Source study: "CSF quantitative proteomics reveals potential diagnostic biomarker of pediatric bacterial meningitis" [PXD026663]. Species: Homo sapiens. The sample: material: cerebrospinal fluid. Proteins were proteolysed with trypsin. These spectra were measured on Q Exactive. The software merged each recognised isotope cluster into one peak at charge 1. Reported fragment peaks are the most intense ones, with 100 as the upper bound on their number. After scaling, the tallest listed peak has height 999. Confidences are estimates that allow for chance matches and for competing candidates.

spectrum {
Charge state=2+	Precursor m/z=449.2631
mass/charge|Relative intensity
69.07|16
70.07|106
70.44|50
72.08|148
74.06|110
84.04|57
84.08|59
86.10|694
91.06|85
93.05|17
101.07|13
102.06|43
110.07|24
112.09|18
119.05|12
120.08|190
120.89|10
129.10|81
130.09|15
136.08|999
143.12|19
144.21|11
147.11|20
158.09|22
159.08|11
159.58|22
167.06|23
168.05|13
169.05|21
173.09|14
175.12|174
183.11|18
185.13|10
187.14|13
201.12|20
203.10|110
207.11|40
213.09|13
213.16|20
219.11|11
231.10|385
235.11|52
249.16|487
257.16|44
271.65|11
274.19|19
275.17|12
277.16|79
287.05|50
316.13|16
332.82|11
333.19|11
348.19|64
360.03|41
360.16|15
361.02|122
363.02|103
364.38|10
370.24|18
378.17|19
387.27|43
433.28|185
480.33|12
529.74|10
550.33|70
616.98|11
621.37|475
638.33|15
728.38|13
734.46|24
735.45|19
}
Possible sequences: {"YIAYLVR": "99%"}
Mods: none; Calculated monoisotopic mass: 896.5120 Da; Backbone bonds with an ion: 6 of 6; Taxon: Homo sapiens; Neutral mass: 896.512 Da; Order taken from the database: none
Assignments: 175.12 is y(1)+, 274.19 is y(2)+, 387.27 is y(3)+, 550.33 is y(4)+, 621.37 is y(5)+, 734.46 is y(6)+, 277.16 is b(2)+, 348.19 is b(3)+, 158.09 is y(1)-NH3+, 257.16 is y(2)-NH3+, 370.24 is y(3)-NH3+, 249.16 is a(2)+, 185.13 is internal IA, 207.11 is internal AY-CO, 213.16 is internal LV, 235.11 is internal AY, 72.08 is imm V, 86.10 is imm L/I, 112.09 is imm R-NH3, 136.08 is imm Y